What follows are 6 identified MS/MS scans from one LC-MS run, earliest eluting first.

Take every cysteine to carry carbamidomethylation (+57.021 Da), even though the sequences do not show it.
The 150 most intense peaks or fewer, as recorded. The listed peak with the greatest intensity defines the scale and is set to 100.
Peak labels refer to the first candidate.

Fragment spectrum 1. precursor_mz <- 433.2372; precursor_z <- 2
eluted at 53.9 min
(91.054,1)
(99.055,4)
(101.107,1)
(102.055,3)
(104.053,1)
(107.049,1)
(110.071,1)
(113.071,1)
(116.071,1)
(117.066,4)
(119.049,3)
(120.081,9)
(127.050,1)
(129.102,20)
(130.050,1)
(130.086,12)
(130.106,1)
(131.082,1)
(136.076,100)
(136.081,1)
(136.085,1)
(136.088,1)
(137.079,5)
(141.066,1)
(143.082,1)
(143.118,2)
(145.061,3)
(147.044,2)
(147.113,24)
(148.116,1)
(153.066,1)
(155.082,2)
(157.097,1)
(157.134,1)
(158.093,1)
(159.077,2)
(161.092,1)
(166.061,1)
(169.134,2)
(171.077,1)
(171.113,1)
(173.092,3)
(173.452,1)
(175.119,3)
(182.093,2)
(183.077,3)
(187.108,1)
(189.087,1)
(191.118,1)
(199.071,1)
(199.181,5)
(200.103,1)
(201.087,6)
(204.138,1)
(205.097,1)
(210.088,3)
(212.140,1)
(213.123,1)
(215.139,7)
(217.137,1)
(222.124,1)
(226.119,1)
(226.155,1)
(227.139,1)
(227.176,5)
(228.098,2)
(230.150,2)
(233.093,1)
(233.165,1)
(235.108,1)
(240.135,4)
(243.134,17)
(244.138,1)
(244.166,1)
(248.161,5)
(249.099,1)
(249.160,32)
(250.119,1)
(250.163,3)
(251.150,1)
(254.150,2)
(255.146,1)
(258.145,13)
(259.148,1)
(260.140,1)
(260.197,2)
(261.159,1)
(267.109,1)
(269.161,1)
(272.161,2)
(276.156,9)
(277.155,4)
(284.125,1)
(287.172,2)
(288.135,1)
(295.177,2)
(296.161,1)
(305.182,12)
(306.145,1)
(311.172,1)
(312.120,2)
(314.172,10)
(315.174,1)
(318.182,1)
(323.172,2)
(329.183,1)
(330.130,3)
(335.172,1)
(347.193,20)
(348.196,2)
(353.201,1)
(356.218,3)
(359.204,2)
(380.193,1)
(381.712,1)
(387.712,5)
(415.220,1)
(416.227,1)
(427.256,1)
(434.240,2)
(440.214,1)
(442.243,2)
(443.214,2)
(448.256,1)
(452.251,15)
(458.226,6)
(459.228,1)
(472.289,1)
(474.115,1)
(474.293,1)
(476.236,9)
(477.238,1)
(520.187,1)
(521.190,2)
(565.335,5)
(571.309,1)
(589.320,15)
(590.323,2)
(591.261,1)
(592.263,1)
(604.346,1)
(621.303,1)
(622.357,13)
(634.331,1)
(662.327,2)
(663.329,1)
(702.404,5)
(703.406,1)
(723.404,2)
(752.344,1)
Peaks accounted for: 101.11 imm K, 102.06 imm E, 129.10 y1-H2O, 130.09 y1-NH3, 130.11 y1-H2O isotope, 136.08 imm Y, 147.11 y1, 148.12 y1 isotope, 173.09 EA-CO internal, 183.08 EA-H2O internal, 199.18 LL-CO internal, 201.09 EA internal, 215.14 LE-CO internal, 227.18 LL internal, 243.13 LE internal, 244.14 LE internal isotope, 249.16 a2, 250.16 a2 isotope, 258.15 y2-H2O, 259.15 y2-H2O isotope, 276.16 y2, 277.16 b2, 296.16 LEA-H2O internal, 312.12 EAE-H2O internal, 314.17 LEA internal, 315.17 LEA internal isotope, 329.18 y3-H2O, 330.13 EAE internal, 347.19 y3, 348.20 y3 isotope, 356.22 LLE internal, 427.26 LLEA internal, 443.21 LEAE internal, 458.23 y4-H2O, 459.23 y4-H2O isotope, 476.24 y4, 477.24 y4 isotope, 571.31 y5-H2O, 589.32 y5, 590.32 y5 isotope, 702.40 y6, 703.41 y6 isotope
Peptide call: YLLEAEK (very strong, 98%)

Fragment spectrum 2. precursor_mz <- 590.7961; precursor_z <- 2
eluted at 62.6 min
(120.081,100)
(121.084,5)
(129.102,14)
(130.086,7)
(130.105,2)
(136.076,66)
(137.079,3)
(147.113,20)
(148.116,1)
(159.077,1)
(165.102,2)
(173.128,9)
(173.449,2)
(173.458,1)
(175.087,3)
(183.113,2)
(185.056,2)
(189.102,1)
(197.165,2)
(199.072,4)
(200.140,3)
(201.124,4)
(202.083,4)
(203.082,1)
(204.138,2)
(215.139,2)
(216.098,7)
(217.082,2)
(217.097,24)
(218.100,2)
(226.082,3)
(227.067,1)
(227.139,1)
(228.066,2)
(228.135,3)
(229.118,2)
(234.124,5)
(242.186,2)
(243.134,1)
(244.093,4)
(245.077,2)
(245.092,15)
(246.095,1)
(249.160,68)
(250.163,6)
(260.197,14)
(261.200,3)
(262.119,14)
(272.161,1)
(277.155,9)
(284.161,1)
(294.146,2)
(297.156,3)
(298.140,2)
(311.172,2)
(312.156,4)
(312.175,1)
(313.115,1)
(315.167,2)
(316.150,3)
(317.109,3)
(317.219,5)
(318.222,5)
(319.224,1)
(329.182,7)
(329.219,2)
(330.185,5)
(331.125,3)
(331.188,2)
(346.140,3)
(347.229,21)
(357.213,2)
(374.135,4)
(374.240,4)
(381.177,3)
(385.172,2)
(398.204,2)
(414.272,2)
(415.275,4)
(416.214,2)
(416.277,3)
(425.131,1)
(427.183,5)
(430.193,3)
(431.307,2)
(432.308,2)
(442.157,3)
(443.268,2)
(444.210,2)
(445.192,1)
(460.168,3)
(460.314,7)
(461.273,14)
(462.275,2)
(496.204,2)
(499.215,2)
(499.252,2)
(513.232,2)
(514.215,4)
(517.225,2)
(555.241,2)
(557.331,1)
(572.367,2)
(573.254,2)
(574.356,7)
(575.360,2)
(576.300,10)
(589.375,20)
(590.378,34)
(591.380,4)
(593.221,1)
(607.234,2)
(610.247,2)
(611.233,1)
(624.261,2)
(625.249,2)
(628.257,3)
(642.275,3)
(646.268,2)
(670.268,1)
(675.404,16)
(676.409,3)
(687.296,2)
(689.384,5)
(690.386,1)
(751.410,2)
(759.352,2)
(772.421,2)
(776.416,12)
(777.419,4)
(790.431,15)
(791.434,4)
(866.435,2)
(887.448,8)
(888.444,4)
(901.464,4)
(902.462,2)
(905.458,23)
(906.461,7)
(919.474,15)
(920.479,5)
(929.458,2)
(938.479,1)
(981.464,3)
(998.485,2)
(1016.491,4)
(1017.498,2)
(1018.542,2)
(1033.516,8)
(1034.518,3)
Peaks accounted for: 120.08 imm F, 121.08 imm F isotope, 129.10 y1-H2O, 130.09 y1-NH3, 130.11 y1-H2O isotope, 147.11 y1, 148.12 y1 isotope, 234.12 a2, 242.19 y2-H2O, 245.09 b2-NH3, 246.10 b2-NH3 isotope, 260.20 y2, 261.20 y2 isotope, 262.12 b2, 297.16 NLS-H2O internal, 311.17 TNL-H2O internal, 313.12 DTN-H2O internal, 315.17 NLS internal, 329.18 TNL internal, 329.22 y3-H2O, 331.13 DTN internal, 347.23 y3, 374.14 b3-NH3, 416.21 TNLS internal, 444.21 DTNL internal, 460.17 NEDT internal, 460.31 y4, 557.33 y5-NH3, 574.36 y5, 575.36 y5 isotope, 607.23 b5, 675.40 y6, 676.41 y6 isotope, 772.42 y7-H2O, 790.43 y7, 791.43 y7 isotope, 901.46 y8-H2O, 902.46 y8-H2O isotope, 919.47 y8, 920.48 y8 isotope, 1016.49 y9-NH3, 1017.50 y9-NH3 isotope, 1033.52 y9, 1034.52 y9 isotope
Peptide call: FNEDTNLSLK (very strong, 99%)
Probably mixed in: YIESLDSNIK, 2+, precursor 591.31. Ions: 277.16 b2, 374.24 y3, 461.27 y4, 576.30 y5, 689.38 y6, 776.42 y7, 905.46 y8, 1018.54 y9

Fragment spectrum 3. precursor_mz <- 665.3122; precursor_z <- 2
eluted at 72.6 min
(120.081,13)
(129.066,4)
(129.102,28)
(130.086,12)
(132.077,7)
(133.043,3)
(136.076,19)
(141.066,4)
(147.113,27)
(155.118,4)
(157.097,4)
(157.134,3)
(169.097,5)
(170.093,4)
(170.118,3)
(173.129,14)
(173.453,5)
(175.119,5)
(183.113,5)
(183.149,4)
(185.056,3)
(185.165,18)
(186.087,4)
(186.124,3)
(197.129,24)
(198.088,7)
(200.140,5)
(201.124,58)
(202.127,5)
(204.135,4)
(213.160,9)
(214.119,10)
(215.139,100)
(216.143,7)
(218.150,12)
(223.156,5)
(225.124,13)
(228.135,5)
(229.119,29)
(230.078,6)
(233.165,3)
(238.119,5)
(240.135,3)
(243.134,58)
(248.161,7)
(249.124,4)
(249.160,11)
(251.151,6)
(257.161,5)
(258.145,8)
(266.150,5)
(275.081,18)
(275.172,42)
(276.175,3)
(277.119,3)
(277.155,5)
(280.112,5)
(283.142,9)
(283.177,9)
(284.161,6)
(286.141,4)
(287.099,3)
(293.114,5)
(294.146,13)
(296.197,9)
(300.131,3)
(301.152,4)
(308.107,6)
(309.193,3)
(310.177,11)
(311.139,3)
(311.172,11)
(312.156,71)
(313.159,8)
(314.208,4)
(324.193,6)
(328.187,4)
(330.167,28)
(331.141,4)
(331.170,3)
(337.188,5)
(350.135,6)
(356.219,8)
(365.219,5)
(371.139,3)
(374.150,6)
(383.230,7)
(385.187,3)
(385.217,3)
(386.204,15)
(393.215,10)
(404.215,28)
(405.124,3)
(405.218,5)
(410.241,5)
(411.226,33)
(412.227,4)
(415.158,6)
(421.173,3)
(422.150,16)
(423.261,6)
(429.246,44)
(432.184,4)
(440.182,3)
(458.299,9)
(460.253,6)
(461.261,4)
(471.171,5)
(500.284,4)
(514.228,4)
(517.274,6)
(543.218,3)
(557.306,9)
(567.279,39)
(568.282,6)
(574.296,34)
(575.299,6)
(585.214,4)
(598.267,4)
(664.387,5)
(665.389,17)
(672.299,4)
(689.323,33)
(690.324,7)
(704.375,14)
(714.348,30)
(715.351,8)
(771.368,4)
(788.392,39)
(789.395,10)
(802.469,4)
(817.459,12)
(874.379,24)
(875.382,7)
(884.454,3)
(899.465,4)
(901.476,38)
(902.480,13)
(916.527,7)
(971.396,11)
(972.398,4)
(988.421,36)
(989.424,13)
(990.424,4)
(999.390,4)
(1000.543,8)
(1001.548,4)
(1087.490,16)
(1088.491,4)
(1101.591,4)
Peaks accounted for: 120.08 imm F, 129.10 y1-H2O, 130.09 y1-NH3, 133.04 imm C(cam), 136.08 imm Y, 147.11 y1, 200.14 y2-H2O, 201.12 y2-NH3, 202.13 y2-NH3 isotope, 215.14 a2, 216.14 a2 isotope, 218.15 y2, 225.12 b2-H2O, 243.13 b2, 257.16 y3-H2O, 258.15 y3-NH3, 275.17 y3, 276.18 y3 isotope, 314.21 a3, 324.19 b3-H2O, 350.14 YEG internal, 374.15 VNC internal, 386.20 y4-H2O, 404.22 y4, 405.22 y4 isotope, 421.17 YEGA internal, 422.15 NCF internal, 440.18 FYE internal, 471.17 CFY internal, 567.28 y5, 568.28 y5 isotope, 585.21 NCFY internal, 598.27 b5-H2O, 714.35 y6, 715.35 y6 isotope, 874.38 y7, 875.38 y7 isotope, 971.40 y8-NH3, 972.40 y8-NH3 isotope, 988.42 y8, 989.42 y8 isotope, 990.42 y8 2nd isotope, 1087.49 y9, 1088.49 y9 isotope
Peptide call: ELVNCFYEGAK (very strong, 99%)
Probably mixed in: DLTVIVDGGGQQK, 2+, precursor 665.36. Ions: 229.12 b2, 330.17 b3, 460.25 y4, 517.27 y5, 574.30 y6, 689.32 y7, 788.39 y8, 901.48 y9, 1000.54 y10, 1101.59 y11

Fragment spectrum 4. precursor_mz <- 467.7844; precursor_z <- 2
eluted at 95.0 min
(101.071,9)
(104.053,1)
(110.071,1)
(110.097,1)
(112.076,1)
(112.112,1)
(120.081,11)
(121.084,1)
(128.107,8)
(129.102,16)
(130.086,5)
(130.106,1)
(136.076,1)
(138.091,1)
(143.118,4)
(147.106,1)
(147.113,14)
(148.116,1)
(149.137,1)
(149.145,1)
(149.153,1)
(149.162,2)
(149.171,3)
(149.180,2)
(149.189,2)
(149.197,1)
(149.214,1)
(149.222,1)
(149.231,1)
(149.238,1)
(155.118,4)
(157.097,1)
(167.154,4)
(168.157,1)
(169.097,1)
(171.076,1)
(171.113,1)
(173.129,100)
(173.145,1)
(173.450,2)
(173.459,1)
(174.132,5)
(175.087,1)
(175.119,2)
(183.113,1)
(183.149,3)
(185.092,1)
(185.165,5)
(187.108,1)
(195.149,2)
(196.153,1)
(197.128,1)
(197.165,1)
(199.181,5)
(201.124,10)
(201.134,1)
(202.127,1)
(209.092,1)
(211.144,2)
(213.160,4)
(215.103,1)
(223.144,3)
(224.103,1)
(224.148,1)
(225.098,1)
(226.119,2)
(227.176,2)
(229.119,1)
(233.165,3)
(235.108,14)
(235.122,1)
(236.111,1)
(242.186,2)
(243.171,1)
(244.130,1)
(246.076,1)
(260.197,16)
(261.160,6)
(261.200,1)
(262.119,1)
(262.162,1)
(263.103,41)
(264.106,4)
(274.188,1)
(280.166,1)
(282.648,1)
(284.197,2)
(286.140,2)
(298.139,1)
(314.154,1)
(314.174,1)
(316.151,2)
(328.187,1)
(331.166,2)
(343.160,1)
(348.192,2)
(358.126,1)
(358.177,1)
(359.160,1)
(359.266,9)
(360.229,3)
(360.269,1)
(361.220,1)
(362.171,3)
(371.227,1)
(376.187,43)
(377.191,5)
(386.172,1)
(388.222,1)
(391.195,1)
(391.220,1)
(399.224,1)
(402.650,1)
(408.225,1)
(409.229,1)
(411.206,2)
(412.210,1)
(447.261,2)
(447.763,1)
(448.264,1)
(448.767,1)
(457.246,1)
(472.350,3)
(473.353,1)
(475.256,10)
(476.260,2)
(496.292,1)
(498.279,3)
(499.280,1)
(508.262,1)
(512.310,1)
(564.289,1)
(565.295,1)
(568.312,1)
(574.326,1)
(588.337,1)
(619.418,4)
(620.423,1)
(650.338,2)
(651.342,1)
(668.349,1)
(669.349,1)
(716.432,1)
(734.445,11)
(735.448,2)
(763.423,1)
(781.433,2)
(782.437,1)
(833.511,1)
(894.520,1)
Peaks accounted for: 120.08 imm F, 121.08 imm F isotope, 129.10 y1-H2O, 130.09 y1-NH3, 130.11 y1-H2O isotope, 147.11 y1, 148.12 y1 isotope, 173.13 a2, 183.11 b2-H2O, 185.17 LV-CO internal, 187.11 VD-CO internal, 201.12 b2, 202.13 b2 isotope, 213.16 LV internal, 215.10 VD internal, 233.17 FL-CO internal, 235.11 DF-CO internal, 236.11 DF-CO internal isotope, 242.19 y2-H2O, 243.17 y2-NH3, 260.20 y2, 261.16 FL internal, 261.20 y2 isotope, 262.16 FL internal isotope, 263.10 DF internal, 264.11 DF internal isotope, 298.14 b3-H2O, 316.15 b3, 359.27 y3, 360.23 FLV internal, 360.27 y3 isotope, 362.17 VDF internal, 376.19 DFL internal, 377.19 DFL internal isotope, 472.35 y4, 473.35 y4 isotope, 475.26 VDFL internal, 476.26 VDFL internal isotope, 619.42 y5, 620.42 y5 isotope, 716.43 y6-H2O, 734.45 y6, 735.45 y6 isotope, 833.51 y7
Peptide call: TVDFLVLK (very strong, 99%)

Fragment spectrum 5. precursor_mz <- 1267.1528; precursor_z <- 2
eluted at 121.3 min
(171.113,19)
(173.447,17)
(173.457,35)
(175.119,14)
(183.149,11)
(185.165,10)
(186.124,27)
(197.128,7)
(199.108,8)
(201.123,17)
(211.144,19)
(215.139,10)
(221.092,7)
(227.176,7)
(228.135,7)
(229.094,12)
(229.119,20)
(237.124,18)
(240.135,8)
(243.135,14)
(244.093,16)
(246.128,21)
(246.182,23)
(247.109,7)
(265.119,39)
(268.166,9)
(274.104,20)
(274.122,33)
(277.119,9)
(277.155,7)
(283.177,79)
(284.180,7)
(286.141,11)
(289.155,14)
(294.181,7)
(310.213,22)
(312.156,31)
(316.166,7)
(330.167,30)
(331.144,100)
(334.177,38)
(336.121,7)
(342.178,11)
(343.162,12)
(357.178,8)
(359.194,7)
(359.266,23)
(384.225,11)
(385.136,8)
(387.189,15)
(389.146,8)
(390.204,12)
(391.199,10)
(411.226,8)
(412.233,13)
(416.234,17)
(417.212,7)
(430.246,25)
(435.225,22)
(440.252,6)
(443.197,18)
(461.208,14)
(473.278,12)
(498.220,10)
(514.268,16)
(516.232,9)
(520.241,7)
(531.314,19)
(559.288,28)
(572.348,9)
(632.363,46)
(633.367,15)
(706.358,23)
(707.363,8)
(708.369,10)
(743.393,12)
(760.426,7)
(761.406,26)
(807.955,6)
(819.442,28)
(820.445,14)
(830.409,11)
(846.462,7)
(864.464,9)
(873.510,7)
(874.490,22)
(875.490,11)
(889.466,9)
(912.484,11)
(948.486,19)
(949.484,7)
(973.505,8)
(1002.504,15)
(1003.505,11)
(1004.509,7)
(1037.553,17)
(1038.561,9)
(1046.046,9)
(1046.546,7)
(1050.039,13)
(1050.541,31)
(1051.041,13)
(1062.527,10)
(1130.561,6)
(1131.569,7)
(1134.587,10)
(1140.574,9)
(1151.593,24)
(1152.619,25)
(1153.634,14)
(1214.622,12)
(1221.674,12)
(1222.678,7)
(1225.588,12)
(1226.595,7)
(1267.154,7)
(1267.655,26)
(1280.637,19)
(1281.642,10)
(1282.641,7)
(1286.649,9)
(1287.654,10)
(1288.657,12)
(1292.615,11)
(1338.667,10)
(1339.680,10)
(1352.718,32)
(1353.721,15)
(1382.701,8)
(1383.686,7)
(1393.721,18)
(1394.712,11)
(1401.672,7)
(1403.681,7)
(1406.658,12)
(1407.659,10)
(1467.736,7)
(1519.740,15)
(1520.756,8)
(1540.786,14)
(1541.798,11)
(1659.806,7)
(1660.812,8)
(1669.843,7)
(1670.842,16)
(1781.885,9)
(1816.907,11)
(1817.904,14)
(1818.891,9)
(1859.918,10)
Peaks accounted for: 171.11 b2, 246.18 y2, 274.10 TGD internal, 283.18 PGK internal, 284.18 PGK internal isotope, 286.14 GDL internal, 316.17 b3-H2O, 334.18 b3, 357.18 LEN internal, 359.27 y3, 384.23 TPGK internal, 387.19 TGDL internal, 390.20 EFL internal, 391.20 NYL internal, 417.21 b4-H2O, 430.25 PGKF internal, 435.23 b4, 514.27 b5-H2O, 520.24 LENY internal, 531.31 y5, 559.29 PGKFE internal, 632.36 y6, 633.37 y6 isotope, 706.36 PGKFEF internal, 707.36 PGKFEF internal isotope, 743.39 y7-H2O, 761.41 y7, 830.41 b14(2+), 864.46 b8, 874.49 y8, 875.49 y8 isotope, 1037.55 y9, 1038.56 y9 isotope, 1050.04 y18(2+), 1050.54 y18(2+) isotope, 1051.04 y18(2+) 2nd isotope, 1140.57 b10, 1151.59 y10, 1267.15 precursor(2+), 1280.64 y11, 1281.64 y11 isotope, 1282.64 y11 2nd isotope, 1382.70 b12, 1393.72 y12, 1394.71 y12 isotope, 1540.79 y13, 1541.80 y13 isotope, 1659.81 b14, 1660.81 b14 isotope, 1669.84 y14, 1816.91 y15, 1817.90 y15 isotope
Peptide call: GLYTPGKFEFLENYLETGDLVK (very strong, 99%)
Probably mixed in: CLGIPLVYVLNCSGVKLDEQEK, 2+, precursor 1267.65. Ions: 274.12 b2, 331.14 b3, 889.47 y7, 1292.62 y11, 1406.66 y12, 1519.74 y13, 1781.89 y15

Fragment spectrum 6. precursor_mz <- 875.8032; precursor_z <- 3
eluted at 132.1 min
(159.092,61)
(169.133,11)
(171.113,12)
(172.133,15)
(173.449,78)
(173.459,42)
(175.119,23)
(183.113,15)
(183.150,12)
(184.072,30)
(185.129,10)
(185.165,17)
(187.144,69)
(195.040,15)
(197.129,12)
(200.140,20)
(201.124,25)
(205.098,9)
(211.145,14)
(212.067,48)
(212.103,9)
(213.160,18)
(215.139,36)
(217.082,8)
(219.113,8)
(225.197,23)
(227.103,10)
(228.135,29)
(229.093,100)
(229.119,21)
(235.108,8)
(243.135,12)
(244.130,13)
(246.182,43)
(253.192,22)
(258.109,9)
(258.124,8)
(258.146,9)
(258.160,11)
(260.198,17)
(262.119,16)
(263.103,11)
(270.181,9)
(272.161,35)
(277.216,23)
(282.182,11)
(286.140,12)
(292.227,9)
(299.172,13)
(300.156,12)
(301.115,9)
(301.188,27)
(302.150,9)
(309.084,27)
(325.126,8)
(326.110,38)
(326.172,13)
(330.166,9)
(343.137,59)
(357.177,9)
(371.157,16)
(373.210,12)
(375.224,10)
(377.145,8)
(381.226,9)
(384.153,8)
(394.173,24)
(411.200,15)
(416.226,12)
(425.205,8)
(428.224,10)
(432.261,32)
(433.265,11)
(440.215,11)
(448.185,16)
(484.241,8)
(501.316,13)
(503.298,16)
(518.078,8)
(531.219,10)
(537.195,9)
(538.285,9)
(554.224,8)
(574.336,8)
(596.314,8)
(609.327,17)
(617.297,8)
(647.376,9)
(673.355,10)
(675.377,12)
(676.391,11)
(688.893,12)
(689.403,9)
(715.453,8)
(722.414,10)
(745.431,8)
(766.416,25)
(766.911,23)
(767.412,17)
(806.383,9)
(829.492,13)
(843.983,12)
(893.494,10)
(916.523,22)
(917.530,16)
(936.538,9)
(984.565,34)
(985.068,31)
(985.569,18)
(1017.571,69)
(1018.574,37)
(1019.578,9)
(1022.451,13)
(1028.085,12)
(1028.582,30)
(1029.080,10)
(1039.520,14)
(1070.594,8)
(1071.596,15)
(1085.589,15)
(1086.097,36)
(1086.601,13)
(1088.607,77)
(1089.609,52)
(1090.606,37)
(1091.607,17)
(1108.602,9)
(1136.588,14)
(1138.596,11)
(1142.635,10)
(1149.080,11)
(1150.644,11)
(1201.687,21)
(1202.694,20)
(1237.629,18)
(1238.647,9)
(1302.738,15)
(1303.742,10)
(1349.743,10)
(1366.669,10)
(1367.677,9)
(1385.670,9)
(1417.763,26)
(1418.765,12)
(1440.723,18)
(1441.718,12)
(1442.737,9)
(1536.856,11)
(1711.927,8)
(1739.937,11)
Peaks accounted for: 159.09 imm W, 212.07 b2-NH3, 229.09 b2, 244.13 TAA internal, 246.18 y2, 282.18 PAI internal, 325.13 b3-H2O, 326.11 b3-NH3, 343.14 b3, 371.16 DSPA internal, 432.26 y3, 433.27 y3 isotope, 503.30 y4, 554.22 b5-NH3, 574.34 y5, 596.31 b11-NH3(2+), 675.38 y6, 843.98 y14(2+), 893.49 y8, 984.57 y17(2+), 985.07 y17(2+) isotope, 985.57 y17(2+) 2nd isotope, 1028.09 y18(2+), 1085.59 y19(2+), 1086.10 y19(2+) isotope, 1086.60 y19(2+) 2nd isotope, 1417.76 y12, 1418.77 y12 isotope
Peptide call: NNNIDSPAIIRPWIQAFTAAWVK (very strong, 99%)

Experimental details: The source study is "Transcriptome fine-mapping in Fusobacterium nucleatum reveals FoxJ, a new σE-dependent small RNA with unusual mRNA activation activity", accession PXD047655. Sample organism: Fusobacterium nucleatum subsp. nucleatum ATCC 23726. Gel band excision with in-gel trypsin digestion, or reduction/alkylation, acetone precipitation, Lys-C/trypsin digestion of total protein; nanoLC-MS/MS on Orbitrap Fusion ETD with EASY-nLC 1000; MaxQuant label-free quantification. Recorded for this sample: strain: ATCC 23726; material: cells; genome: NZ_CP028109.1. Cleavage enzyme: trypsin. Fragmentation: HCD; instrument: Orbitrap Fusion.